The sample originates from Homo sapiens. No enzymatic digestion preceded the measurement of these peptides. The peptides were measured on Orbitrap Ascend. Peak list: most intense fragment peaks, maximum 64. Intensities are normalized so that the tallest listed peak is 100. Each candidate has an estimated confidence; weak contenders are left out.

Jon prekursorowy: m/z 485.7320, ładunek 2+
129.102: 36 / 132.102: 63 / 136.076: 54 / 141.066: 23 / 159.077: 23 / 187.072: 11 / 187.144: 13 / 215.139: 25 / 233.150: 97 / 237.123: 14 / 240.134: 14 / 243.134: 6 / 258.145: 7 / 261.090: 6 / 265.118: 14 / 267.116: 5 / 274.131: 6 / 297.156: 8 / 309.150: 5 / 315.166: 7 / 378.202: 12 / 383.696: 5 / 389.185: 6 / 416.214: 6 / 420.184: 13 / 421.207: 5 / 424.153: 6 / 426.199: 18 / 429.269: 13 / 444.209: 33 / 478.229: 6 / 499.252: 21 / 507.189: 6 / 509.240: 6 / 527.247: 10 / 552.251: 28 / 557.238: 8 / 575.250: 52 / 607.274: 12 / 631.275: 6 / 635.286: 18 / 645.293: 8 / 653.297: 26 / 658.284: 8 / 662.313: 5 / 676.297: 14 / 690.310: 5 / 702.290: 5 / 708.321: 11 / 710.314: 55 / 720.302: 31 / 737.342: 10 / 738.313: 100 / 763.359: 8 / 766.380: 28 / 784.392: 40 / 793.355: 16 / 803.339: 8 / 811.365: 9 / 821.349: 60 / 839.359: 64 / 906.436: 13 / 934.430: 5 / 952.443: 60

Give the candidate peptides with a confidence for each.
#1 GEKEMYTL [near certain, 99%]

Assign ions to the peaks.
132.102 is y1, 136.076 is imm(Y), 159.077 is a2, 187.072 is b2, 215.139 is y2-H2O, 233.150 is y2, 237.123 is internal-YT-CO, 240.134 is internal-EK-H2O, 258.145 is internal-EK, 261.090 is internal-EM, 265.118 is internal-YT, 297.156 is b3-H2O, 315.166 is b3, 378.202 is y3-H2O, 383.696 is y6-H2O++, 389.185 is internal-KEM, 416.214 is a4, 420.184 is b7++, 424.153 is internal-EMY, 426.199 is b4-H2O, 444.209 is b4, 509.240 is y4-H2O, 552.251 is internal-KEMY, 557.238 is b5-H2O, 575.250 is b5, 710.314 is a6, 720.302 is b6-H2O, 738.313 is b6, 766.380 is y6-H2O, 784.392 is y6, 811.365 is a7, 821.349 is b7-H2O, 839.359 is b7

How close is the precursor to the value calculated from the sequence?
By calculation the m/z is 485.7311, which means an error of +1.8 ppm.

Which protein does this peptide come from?
Actin-related protein 2/3 complex subunit 3 (ARPC3, O15145), residues 91 to 98.

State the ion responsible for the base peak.
m/z 738.313 = b6; the first 6 residues (GEKEMY), charge 1+.